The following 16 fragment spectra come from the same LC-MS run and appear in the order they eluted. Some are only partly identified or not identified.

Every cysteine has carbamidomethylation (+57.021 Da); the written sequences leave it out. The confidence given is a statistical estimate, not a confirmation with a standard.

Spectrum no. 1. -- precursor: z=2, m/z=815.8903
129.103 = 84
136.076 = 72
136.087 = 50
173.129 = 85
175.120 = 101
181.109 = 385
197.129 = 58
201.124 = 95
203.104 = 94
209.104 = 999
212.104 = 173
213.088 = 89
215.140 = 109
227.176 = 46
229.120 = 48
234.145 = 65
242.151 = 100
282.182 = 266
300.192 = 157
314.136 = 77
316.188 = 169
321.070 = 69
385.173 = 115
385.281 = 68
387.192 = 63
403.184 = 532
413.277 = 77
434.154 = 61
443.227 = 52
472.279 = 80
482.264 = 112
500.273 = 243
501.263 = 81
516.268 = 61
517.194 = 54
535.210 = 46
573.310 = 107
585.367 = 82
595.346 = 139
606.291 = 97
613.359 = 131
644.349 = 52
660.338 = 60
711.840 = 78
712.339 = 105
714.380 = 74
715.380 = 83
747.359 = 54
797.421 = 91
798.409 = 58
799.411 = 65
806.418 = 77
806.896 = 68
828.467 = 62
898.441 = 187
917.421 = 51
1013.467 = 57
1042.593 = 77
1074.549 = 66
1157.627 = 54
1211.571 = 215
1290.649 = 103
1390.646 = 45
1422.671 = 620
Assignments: 175.120 = y1 +R, 898.441 = y7, 1013.467 = y8 +D, 1211.571 = y10 +PT, 606.291 = y10++, 1422.671 = y12 +PN, 711.840 = y12++, 747.359 = y13++ +A, 209.104 = b2 +HA, 181.109 = a2, 314.136 = int. PTD, 136.076 = immonium Y, 712.339 = y12++ isotope
Rank 1: HAPNPTDGYNEIFR 85%
Species: Nematostella vectensis
Order not shown by the fragments: P3-N4, P5-T6, G8-F13

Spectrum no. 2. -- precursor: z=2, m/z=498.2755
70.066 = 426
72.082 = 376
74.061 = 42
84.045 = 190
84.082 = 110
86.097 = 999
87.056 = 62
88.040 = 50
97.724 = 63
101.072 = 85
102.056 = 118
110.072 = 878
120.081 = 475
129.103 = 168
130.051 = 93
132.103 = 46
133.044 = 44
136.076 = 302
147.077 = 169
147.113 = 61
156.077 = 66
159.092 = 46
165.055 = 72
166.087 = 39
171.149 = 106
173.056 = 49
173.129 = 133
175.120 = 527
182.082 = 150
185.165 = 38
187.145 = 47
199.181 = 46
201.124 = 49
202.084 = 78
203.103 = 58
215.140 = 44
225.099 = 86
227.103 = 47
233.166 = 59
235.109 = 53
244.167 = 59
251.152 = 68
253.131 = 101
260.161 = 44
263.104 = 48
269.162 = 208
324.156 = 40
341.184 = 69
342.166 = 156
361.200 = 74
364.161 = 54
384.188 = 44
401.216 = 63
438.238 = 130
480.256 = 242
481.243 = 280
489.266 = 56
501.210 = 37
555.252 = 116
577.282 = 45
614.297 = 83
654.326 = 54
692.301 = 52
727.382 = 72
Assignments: 132.103 = y1 +L, 269.162 = y2 +H, 225.099 = b2 +HS, 501.210 = b4 +FE, 614.297 = b5 +I, 727.382 = b6 +I, 251.152 = y2-H2O, 489.266 = parent-H2O++, 84.045 = immonium E-H2O, 86.097 = immonium L/I, 102.056 = immonium E, 110.072 = immonium H, 120.081 = immonium F
Rank 1: HSFEIIHL 50%

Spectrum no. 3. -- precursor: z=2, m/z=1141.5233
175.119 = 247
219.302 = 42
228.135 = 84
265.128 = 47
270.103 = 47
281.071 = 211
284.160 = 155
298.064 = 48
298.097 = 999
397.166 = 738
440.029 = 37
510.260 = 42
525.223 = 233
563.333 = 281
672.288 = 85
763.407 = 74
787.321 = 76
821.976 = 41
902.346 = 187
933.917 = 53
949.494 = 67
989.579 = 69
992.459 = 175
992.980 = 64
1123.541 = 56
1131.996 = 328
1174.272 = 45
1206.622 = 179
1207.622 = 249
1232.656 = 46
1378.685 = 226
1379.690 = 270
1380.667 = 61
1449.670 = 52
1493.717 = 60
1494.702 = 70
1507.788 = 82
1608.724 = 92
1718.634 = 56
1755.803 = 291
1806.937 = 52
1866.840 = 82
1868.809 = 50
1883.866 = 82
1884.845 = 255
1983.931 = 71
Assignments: 175.119 = y1 +R, 563.333 = y5, 763.407 = y7 +AE, 949.494 = y8 +W, 1206.622 = y10 +KE, 1378.685 = y12 +GD, 1493.717 = y13 +D, 1608.724 = y14 +D, 1755.803 = y15 +F, 1883.866 = y16 +Q, 298.097 = b2 +CH, 397.166 = b3 +V, 525.223 = b4 +Q, 672.288 = b5 +F, 787.321 = b6 +D, 902.346 = b7 +D, 1866.840 = y16-NH3, 933.917 = y16-NH3++, 270.103 = a2, 1131.996 = parent-NH3++, 228.135 = int. VQ, 1207.622 = y10 isotope, 1379.690 = y12 isotope
Rank 1: CHVQFDDGDKEWAEAGFIR with an M+2 precursor 99%
Species: Nematostella vectensis
Order not shown by the fragments: C1-H2, G8-D9, K10-E11, A13-E14, A15-I18

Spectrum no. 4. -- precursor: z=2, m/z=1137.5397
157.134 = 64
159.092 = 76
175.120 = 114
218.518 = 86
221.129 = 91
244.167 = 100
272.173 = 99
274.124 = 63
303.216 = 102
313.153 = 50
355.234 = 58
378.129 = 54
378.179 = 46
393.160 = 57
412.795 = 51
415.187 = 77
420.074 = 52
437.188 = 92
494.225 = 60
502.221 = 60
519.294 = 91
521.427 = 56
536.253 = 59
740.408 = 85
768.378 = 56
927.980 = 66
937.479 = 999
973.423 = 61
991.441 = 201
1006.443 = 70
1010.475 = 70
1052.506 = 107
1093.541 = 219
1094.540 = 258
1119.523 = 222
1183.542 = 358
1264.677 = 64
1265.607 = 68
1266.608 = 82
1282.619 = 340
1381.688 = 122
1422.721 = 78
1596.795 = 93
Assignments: 175.120 = y1 +R, 303.216 = y2 +K, 519.294 = y4 +SE, 937.479 = y8, 1052.506 = y9 +D, 1183.542 = y10 +M, 1282.619 = y11 +V, 1381.688 = y12 +V, 415.187 = b4, 991.441 = b9, 973.423 = b9-H2O, 157.134 = a2, 378.129 = int. DDF
Rank 1: ALDDFDSQVVMDPASYSEKR with an M+1 precursor 99%
Species: Nematostella vectensis
Order not shown by the fragments: A1-D4, F5-Q8, P13-Y16, S17-E18

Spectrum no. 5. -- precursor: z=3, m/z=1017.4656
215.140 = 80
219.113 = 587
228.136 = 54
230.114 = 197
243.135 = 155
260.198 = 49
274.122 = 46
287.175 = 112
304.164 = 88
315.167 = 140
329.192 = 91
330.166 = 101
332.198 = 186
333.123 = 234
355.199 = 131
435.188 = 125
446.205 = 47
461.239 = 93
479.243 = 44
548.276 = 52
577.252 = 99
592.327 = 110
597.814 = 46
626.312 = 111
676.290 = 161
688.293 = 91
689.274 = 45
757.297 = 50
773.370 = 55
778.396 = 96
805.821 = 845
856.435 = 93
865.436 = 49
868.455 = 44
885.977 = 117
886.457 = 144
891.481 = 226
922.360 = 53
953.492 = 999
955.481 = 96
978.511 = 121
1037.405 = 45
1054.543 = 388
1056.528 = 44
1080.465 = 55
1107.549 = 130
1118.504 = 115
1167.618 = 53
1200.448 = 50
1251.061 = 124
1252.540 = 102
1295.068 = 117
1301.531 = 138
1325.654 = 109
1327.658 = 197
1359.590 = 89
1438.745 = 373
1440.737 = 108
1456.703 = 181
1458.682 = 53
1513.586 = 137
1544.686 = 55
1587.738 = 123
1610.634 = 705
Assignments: 304.164 = y2 +ER, 274.122 = y4++ +NE, 676.290 = y5 +E, 922.360 = y7 +MD, 1200.448 = y9 +YD, 1513.586 = y12 +PDT, 757.297 = y12++, 1610.634 = y13 +P, 805.821 = y13++, 1251.061 = y21++, 219.113 = b2 +FA, 332.198 = b3 +I, 461.239 = b4 +E, 548.276 = b5 +S, 597.814 = b11++, 1325.654 = b12 +M, 1438.745 = b13 +I, 865.436 = b16-H2O++, 330.166 = int. IES, 479.243 = int. PIHM, 592.327 = int. PIHMI
Rank 1: FAIESPTTPIHMIPPDTYDMDENEER with an M+2 precursor 99%
Species: Nematostella vectensis
Order not shown by the fragments: F1-A2, P6-H11, P15-T17, Y18-D19, M20-D21, N23-E24, E25-R26

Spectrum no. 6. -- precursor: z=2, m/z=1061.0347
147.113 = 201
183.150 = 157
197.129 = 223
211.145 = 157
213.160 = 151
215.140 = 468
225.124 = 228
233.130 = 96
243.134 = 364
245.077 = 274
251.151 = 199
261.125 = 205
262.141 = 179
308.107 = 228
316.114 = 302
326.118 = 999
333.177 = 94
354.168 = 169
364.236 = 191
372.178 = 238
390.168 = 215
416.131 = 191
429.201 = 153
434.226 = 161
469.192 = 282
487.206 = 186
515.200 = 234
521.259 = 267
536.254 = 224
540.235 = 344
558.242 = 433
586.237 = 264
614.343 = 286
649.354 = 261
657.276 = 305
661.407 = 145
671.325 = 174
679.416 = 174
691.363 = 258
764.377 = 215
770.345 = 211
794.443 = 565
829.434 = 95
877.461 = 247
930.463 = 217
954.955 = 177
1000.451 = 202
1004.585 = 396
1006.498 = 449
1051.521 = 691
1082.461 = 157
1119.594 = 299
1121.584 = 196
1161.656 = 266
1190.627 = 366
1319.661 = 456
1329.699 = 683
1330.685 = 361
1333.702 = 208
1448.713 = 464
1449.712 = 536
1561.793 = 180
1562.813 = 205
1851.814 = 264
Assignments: 147.113 = y1 +K, 262.141 = y2 +D, 333.177 = y3 +A, 434.226 = y4 +T, 521.259 = y5 +S, 649.354 = y6 +K, 764.377 = y7 +D, 877.461 = y8 +L, 1006.498 = y9 +E, 1119.594 = y10 +I, 1190.627 = y11 +A, 1319.661 = y12 +E, 1448.713 = y13 +E, 1561.793 = y14 +L, 243.134 = b2 +EL, 372.178 = b3 +E, 487.206 = b4 +D, 558.242 = b5 +A, 671.325 = b6 +L, 1000.451 = b9 +EEA, 225.124 = b2-H2O, 354.168 = b3-H2O, 469.192 = b4-H2O, 540.235 = b5-H2O, 215.140 = a2, 1051.521 = parent-NH3++, 245.077 = int. ED, 316.114 = int. EDA, 429.201 = int. LEDA, 1449.712 = y13 isotope
Rank 1: ELEDALEEAIELDKSTADK with an M+2 precursor 99%
Species: Nematostella vectensis
Order not shown by the fragments: E1-L2

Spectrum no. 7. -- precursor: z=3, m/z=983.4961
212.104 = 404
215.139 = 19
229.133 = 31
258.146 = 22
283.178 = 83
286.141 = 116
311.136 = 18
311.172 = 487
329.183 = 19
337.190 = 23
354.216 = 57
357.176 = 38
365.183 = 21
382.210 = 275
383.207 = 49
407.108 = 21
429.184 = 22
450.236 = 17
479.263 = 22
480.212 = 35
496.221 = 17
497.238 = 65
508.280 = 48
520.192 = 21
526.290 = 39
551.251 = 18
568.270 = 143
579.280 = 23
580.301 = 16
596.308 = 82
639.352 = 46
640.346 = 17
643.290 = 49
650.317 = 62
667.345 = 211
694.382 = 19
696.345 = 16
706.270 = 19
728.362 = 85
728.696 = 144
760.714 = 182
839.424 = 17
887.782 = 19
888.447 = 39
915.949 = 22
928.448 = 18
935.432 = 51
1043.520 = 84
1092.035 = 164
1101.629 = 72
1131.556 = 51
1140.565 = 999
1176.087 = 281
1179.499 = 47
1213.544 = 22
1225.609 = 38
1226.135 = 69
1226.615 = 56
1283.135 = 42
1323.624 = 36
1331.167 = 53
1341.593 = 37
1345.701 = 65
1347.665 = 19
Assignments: 1101.629 = y9, 1345.701 = y11 +ED, 915.949 = y16++, 1043.520 = y19++ +PSA, 1092.035 = y20++ +P, 1140.565 = y21++ +P, 1176.087 = y22++ +A, 1225.609 = y23++ +V, 1331.167 = y25++ +PN, 887.782 = y25+++, 286.141 = b3 +GEV, 497.238 = b5 +PN, 596.308 = b6 +V, 667.345 = b7 +A, 1131.556 = y21-H2O++, 365.183 = b4-H2O, 480.212 = b5-NH3, 579.280 = b6-NH3, 650.317 = b7-NH3, 258.146 = a3, 639.352 = a7, 212.104 = int. PN, 311.172 = int. VPN, 382.210 = int. PNVA, 450.236 = int. PPPSA, 479.263 = int. PNVAP
Rank 1: GEVPNVAPPPSAPAAMDEDAIMNEVLRR with an M+2 precursor 90%
Species: Nematostella vectensis
Order not shown by the fragments: G1-V3, P4-N5, P10-A12, P13-D17, E18-D19, A20-R28

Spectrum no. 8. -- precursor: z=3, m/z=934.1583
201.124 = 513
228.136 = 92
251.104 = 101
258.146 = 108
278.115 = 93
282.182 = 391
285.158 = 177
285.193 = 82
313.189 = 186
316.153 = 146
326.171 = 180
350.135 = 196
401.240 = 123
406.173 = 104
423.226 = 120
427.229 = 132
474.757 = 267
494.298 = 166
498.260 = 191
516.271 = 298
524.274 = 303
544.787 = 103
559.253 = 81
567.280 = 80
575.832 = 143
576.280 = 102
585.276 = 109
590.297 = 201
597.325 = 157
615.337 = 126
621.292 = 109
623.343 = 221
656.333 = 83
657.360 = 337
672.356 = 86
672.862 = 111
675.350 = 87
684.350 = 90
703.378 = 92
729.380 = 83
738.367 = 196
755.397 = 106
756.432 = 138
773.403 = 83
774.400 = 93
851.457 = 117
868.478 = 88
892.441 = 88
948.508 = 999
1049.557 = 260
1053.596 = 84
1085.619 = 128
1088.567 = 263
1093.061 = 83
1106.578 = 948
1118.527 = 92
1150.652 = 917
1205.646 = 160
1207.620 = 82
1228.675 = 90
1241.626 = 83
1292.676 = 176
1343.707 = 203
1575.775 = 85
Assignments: 423.226 = y3 +FEK, 524.274 = y4 +T, 623.343 = y5 +V, 738.367 = y6 +D, 851.457 = y7 +L, 948.508 = y8 +P, 474.757 = y8++, 1049.557 = y9 +T, 1106.578 = y10 +G, 1205.646 = y11 +V, 1292.676 = y12 +S, 201.124 = b2 +VT, 401.240 = b4 +VT, 516.271 = b5 +D, 615.337 = b6 +V, 773.403 = b8 +SA, 1228.675 = b12, 1343.707 = b13 +D, 672.356 = b13++, 1088.567 = b21++, 258.146 = y2-H2O, 544.787 = y10-H2O++, 1241.626 = y23-NH3++, 282.182 = b3-H2O, 498.260 = b5-H2O, 597.325 = b6-H2O, 755.397 = b8-H2O, 868.478 = b9-H2O, 251.104 = int. YS, 316.153 = int. VTD, 326.171 = int. PLD, 672.862 = b13++ isotope, 774.400 = b8 isotope
Rank 1: VTVTDVSAIKDVDYSVGTPLDVTFEK with an M+2 precursor 99%
Species: Nematostella vectensis
Order not shown by the fragments: V1-T2, V3-T4, S7-A8, I9-V12, F24-K26

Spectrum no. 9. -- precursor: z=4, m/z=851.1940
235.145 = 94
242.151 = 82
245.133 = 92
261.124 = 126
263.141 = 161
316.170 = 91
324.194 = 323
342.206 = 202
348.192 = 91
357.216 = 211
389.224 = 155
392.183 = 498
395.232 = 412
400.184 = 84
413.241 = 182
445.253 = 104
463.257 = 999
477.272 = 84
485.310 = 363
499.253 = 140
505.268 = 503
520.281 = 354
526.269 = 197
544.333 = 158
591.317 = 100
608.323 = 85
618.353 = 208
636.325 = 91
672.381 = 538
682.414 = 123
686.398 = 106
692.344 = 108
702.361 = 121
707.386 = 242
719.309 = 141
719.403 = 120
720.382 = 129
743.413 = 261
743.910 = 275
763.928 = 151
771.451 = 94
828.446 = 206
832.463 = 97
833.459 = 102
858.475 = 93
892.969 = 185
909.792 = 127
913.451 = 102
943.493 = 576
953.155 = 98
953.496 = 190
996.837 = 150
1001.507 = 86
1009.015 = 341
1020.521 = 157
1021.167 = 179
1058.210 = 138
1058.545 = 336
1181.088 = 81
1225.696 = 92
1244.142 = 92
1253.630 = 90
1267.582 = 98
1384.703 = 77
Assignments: 672.381 = y5, 771.451 = y6 +V, 858.475 = y7 +S, 707.386 = y12++, 763.928 = y13++ +L, 828.446 = y14++ +E, 892.969 = y15++ +E, 943.493 = y16++ +T, 1009.015 = y17++ +M, 1244.142 = y21++, 996.837 = y25+++, 1020.521 = y26+++ +A, 1058.210 = y27+++ +L, 342.206 = b3 +EVL, 413.241 = b4 +A, 636.325 = b11++, 953.155 = b25+++, 324.194 = b3-H2O, 395.232 = b4-H2O, 526.269 = b5-H2O, 1253.630 = b11-H2O, 316.170 = int. LAM, 953.496 = b25+++ isotope, 1058.545 = y27+++ isotope
Rank 1: EVLAMIQEKDNLMTEELGRDLNSVQQLQR with an M+1 precursor 99%
Species: Nematostella vectensis
Order not shown by the fragments: E1-V2, M5-E8, K9-N11, G18-N22, Q26-R29

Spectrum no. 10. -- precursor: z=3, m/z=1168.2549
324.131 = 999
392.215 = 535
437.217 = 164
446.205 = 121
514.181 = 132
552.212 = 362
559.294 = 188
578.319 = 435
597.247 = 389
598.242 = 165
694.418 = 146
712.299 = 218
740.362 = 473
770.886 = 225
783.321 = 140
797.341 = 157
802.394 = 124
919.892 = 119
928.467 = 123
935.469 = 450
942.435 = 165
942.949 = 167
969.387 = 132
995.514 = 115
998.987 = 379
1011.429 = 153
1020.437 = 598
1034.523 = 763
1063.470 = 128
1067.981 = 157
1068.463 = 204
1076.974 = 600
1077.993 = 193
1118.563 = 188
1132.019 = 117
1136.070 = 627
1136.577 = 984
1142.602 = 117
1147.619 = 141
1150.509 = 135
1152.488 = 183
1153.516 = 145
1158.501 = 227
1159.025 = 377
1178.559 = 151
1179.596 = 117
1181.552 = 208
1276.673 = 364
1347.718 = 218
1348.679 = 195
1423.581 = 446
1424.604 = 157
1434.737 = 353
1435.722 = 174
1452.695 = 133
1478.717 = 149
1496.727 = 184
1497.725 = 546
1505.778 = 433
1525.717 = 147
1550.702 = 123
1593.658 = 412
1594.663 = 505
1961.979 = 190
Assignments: 392.215 = y4, 578.319 = y6 +SV, 935.469 = y9 +EEV, 1034.523 = y10 +V, 1147.619 = y11 +L, 1276.673 = y12 +E, 1347.718 = y13 +A, 1434.737 = y14 +S, 1505.778 = y15 +A, 1961.979 = y19, 1478.717 = y28++, 1142.602 = b11, 770.886 = b14++ +HFN, 942.435 = b17++ +PDM, 998.987 = b18++ +L, 1348.679 = b25++, 1497.725 = b28-NH3++
Rank 1: SIGCKPIASLDHFNPDMLASAELVEEVSVGTSK with an M+1 precursor 90%
Species: Nematostella vectensis
Order not shown by the fragments: S1-K5, P6-D11, H12-N14, P15-M17, E26-V27, S28-V29, G30-K33

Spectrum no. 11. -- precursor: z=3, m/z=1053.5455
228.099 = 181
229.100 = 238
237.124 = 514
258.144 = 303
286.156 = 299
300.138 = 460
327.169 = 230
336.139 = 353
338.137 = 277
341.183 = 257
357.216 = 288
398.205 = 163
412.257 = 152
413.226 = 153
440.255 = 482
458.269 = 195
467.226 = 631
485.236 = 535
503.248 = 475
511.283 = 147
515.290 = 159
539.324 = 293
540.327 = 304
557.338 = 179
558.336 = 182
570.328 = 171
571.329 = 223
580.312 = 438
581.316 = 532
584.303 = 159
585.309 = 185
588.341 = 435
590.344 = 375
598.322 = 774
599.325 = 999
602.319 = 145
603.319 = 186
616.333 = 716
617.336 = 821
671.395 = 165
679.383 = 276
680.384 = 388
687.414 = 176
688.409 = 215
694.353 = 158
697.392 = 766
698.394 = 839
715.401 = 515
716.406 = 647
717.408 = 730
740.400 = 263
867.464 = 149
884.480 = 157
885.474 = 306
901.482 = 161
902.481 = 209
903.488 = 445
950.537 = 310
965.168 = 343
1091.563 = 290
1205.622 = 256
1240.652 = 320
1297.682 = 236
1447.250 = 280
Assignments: 1240.652 = y11, 884.480 = y16++, 1091.563 = y20++, 237.124 = a2
Rank 1: TYPMAIANLGDLEEISPTPGRPPAEELFK with an M+2 precursor 35% or GKPDSVIQECFEAAVNKKYTAFAVQNGGK with an M+2 precursor 25% or TYPMAIAN[Deamidated]LGDLEEISPTPGRPPAEELFK with an M+1 precursor 20%

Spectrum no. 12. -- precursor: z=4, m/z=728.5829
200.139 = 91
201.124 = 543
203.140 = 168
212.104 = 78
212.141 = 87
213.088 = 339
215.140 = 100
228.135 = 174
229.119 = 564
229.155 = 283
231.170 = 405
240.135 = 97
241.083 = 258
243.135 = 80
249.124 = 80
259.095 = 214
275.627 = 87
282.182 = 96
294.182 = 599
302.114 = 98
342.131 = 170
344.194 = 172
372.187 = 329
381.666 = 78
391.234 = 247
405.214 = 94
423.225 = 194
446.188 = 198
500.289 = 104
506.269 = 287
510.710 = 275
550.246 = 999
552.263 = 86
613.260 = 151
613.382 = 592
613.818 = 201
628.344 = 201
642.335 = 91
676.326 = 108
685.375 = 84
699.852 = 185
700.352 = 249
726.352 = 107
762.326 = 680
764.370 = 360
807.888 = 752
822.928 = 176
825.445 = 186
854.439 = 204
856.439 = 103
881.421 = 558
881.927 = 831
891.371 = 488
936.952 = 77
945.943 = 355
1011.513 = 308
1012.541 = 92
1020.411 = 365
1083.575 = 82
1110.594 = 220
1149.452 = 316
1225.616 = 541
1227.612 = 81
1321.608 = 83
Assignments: 294.182 = y2 +FK, 423.225 = y3 +E, 552.263 = y4 +E, 642.335 = y10++, 699.852 = y11++ +D, 764.370 = y12++ +E, 807.888 = y13++ +S, 881.421 = y14++ +F, 945.943 = y15++ +E, 550.246 = b4, 275.627 = b4++, 762.326 = b6 +PD, 381.666 = b6++, 891.371 = b7 +E, 446.188 = b7++, 1020.411 = b8 +E, 510.710 = b8++, 1149.452 = b9 +E, 405.214 = y3-H2O, 201.124 = int. SL, 213.088 = int. DP, 229.119 = int. VE, 241.083 = int. EE-H2O, 259.095 = int. EE, 342.131 = int. PDE, 700.352 = y11++ isotope, 881.927 = y14++ isotope
Rank 1: FRMDPDEEEFSEDSLREFVEEFK with an M+1 precursor 99%
Species: Nematostella vectensis
Order not shown by the fragments: F1-D4, P5-D6, S14-V19, F22-K23

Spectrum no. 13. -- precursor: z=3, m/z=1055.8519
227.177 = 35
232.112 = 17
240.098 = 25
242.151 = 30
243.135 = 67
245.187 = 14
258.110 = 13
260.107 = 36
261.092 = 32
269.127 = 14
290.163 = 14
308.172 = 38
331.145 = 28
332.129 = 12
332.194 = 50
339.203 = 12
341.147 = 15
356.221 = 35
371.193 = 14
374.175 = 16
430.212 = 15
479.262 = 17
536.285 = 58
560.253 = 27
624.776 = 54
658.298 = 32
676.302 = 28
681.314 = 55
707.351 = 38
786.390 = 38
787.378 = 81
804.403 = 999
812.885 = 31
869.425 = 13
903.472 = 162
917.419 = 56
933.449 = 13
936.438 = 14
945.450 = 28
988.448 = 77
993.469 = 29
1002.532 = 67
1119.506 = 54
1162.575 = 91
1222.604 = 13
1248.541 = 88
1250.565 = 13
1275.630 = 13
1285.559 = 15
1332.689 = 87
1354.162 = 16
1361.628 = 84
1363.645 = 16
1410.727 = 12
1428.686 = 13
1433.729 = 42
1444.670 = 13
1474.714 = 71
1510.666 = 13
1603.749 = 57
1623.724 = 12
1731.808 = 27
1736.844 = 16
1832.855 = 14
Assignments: 332.194 = y3 +GQK, 479.262 = y4 +F, 536.285 = y5 +G, 707.351 = y7 +GN, 804.403 = y8 +P, 903.472 = y9 +V, 1002.532 = y10 +V, 1162.575 = y11 +C, 1332.689 = y13 +GL, 1433.729 = y14 +T, 308.172 = b3 +GLH, 917.419 = b8, 988.448 = b9 +A, 1119.506 = b10 +M, 560.253 = b10++, 1248.541 = b11 +E, 624.776 = b11++, 1361.628 = b12 +L, 681.314 = b12++, 1474.714 = b13 +L, 1603.749 = b14 +E, 1731.808 = b15 +Q, 1832.855 = b16 +T, 945.450 = b17++ +G, 787.378 = y8-NH3, 290.163 = b3-H2O, 936.438 = b17-H2O++, 993.469 = b18-NH3++, 227.177 = int. LL, 232.112 = int. CV-CO, 240.098 = int. EQ-H2O, 243.135 = int. EL, 258.110 = int. EQ, 260.107 = int. CV, 261.092 = int. ME, 269.127 = int. PGN, 331.145 = int. GLC, 332.129 = int. AME, 356.221 = int. ELL, 371.193 = int. LEQ, 374.175 = int. MEL, 430.212 = int. GLCV
Rank 1: GLHPDSFYAMELLEQTGLCVVPGNGFGQK with an M+1 precursor 99%
Species: Nematostella vectensis
Order not shown by the fragments: G1-H3, P4-Y8, G23-N24, G27-K29

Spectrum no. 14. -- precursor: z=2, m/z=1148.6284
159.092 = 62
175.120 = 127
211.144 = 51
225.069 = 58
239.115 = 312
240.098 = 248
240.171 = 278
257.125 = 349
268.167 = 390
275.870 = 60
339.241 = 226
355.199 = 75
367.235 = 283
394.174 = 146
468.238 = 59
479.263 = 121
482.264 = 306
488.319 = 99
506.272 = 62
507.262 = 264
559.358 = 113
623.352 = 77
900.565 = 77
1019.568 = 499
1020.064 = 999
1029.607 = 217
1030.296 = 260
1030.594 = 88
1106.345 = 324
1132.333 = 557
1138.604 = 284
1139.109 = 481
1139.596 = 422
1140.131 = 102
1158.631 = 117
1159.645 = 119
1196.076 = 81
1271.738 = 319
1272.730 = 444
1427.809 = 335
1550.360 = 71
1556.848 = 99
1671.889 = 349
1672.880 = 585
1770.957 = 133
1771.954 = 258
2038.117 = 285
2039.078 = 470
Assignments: 175.120 = y1 +R, 488.319 = y4 +TVL, 559.358 = y5 +A, 900.565 = y8 +DII, 1029.607 = y9 +E, 1158.631 = y10 +E, 1271.738 = y11 +L, 1427.809 = y13 +GV, 1556.848 = y14 +E, 1671.889 = y15 +D, 1770.957 = y16 +V, 2038.117 = y19 +PGL, 1019.568 = y19++, 257.125 = b2 +QQ, 623.352 = b6, 239.115 = b2-H2O, 240.098 = b2-NH3, 394.174 = b4-NH3, 506.272 = b5-H2O, 507.262 = b5-NH3, 1138.604 = parent-H2O++, 1139.109 = parent-NH3++, 268.167 = int. PGL, 367.235 = int. PGLV, 482.264 = int. PGLVD, 1020.064 = y19++ isotope, 1672.880 = y15 isotope, 1771.954 = y16 isotope
Rank 1: QQPGLVDEGVLEEDIIATVLR with an M+2 precursor 99%
Species: Nematostella vectensis
Order not shown by the fragments: P3-L5, G9-V10, D14-I16, T18-L20

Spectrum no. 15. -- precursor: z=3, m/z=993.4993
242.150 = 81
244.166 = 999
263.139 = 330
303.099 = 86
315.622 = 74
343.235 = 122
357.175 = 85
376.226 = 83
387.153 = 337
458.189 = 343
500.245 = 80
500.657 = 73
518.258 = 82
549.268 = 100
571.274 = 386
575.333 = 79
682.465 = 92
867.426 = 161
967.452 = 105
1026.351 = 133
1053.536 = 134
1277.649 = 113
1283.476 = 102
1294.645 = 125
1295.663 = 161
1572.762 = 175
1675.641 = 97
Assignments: 244.166 = y2 +PK, 343.235 = y3 +V, 575.333 = y5 +TM, 867.426 = y7 +YE, 1053.536 = y9 +SV, 1295.663 = y11 +IQ[Deamidated], 387.153 = b4, 458.189 = b5 +A, 571.274 = b6 +I, 518.258 = y9-H2O++, 1277.649 = y11-H2O, 263.139 = int. VY
Rank 1: ADEAAISEGLNEQEILIQ[Deamidated]SVYETMVPK 80% or ADEAAISEGLN[Deamidated]EQEILIQSVYETMVPK 5%
Species: Nematostella vectensis

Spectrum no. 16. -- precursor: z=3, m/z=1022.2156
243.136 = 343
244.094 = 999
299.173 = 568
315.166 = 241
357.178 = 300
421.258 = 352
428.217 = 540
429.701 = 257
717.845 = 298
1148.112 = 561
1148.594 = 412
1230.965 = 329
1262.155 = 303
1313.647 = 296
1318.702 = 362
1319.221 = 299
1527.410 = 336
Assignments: 421.258 = y3 +FVR, 1313.647 = y11, 1148.112 = y20++, 1262.155 = y22++ +N[Deamidated]I, 1318.702 = y23++ +L, 299.173 = b3 +LAN, 428.217 = b4 +E, 243.136 = int. EL, 244.094 = int. NE, 357.178 = int. NEL
Rank 1: LANELN[Deamidated]IAQVLAELKEYATEVDVDFVR with an M+1 precursor 30% or LANELNIAQVLAELKEYATEVDVDFVR with an M+2 precursor 15% or LANELNIAQ[Deamidated]VLAELKEYATEVDVDFVR with an M+1 precursor 10%

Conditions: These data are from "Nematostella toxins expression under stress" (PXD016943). Sample source (organism): Nematostella vectensis. Three female polyps per tube frozen in liquid nitrogen, lysed in 8 M urea/400 mM ammonium bicarbonate, centrifuged, BCA assay; 10 µg protein analysed by LC-MS/MS on Q Exactive Plus, label-free quantification, technical triplicates. Recorded for this sample: material: whole polyps (3 females pooled); strain: North Carolina population; treatment: control (20 °C, normal conditions). The sample was digested using trypsin. Fragmented using HCD.